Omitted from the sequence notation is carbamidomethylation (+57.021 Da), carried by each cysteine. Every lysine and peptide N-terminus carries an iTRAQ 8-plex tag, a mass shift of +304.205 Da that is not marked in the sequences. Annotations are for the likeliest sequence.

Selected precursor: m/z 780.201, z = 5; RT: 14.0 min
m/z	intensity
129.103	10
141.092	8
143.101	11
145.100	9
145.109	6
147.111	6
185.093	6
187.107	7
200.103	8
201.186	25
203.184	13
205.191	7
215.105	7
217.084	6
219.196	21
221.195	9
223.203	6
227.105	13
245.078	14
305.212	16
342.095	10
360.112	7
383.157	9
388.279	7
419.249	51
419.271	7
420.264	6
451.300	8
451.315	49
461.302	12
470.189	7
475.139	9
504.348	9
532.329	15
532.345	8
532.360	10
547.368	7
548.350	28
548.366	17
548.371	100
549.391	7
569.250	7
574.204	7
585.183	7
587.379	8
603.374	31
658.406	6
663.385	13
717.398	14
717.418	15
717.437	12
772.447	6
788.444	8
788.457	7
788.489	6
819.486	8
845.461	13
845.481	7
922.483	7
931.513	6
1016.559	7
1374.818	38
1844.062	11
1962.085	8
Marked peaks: 187.107 = SV internal, 200.103 = AQ internal, 245.078 = DE internal, 305.212 = intact tag, 419.249 = b1, 451.315 = y1, 504.348 = a2, 532.345 = b2, 548.371 = y2, 587.379 = GPK internal, 603.374 = b3, 663.385 = y3, 717.418 = b4, 788.457 = b5, 819.486 = y5, 845.481 = b6, 931.513 = b13^2, 1016.559 = b15^2, 1374.818 = b8
Peptide: NLANAGPKPESSSVAQDDEDVDETGVDPK
Certainty: very likely
Modifications: only the fixed ones; Share of listed intensity explained: 48%; Backbone bonds with an ion: 13 of 28; Observed mass: 3895.969 Da; Termini: one end was not made by the enzyme

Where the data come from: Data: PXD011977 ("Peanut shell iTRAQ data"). The sample is from Arachis hypogaea. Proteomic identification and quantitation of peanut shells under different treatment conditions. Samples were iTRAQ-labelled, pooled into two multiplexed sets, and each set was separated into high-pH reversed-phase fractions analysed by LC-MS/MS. Experimental condition: run type: fraction series; material: shell; extract: high-pH reversed-phase peptide fraction; itraq channels: mixed treatment conditions. Cleavage enzyme: trypsin. Which instrument? TripleTOF 5600.